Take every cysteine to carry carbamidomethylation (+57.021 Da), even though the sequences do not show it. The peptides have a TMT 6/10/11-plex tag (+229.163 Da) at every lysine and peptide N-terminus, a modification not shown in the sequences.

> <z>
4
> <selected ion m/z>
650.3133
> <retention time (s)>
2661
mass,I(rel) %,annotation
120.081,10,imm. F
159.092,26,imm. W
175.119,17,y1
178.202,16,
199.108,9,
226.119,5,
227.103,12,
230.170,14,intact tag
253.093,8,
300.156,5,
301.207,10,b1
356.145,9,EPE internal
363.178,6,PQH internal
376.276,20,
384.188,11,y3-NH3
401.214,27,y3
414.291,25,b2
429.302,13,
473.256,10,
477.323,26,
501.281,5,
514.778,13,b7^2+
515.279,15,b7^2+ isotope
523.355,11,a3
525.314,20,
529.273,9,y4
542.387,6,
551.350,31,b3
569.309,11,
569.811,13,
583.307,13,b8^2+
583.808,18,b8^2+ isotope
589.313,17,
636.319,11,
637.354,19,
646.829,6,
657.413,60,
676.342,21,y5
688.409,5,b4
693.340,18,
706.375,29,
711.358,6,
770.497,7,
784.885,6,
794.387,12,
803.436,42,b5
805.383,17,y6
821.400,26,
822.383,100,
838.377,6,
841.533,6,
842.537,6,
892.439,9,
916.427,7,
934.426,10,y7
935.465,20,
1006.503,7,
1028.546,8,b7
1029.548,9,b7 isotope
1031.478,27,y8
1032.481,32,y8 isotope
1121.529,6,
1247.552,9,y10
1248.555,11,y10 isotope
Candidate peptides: {"ALHHDPQHWSEPEEFQPER": "99%"}
PTMs: only the fixed ones
Precursor error: -0.4 ppm
Cleavages seen: 15 of 18
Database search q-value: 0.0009
From protein: Cytochrome P450 3A11 (Cyp3a11, Q64459)
Location: 401-419
Taxon: Mus musculus
Peptide ends: one end was not made by the enzyme
Order taken from the database: P6-Q7, S10-E11, P17-E18

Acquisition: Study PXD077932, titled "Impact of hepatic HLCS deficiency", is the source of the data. The analysed material came from Mus musculus. Experimental condition: run type: fraction series; material: liver; genotype: Hlcs floxed; time: 24 h fasted; tmt mix: eGFP-injected control and iCre-injected Hlcs liver knockout; fraction: 23. Enzyme used for proteolysis: trypsin. MS/MS on Orbitrap Fusion Lumos, fragmentation by HCD.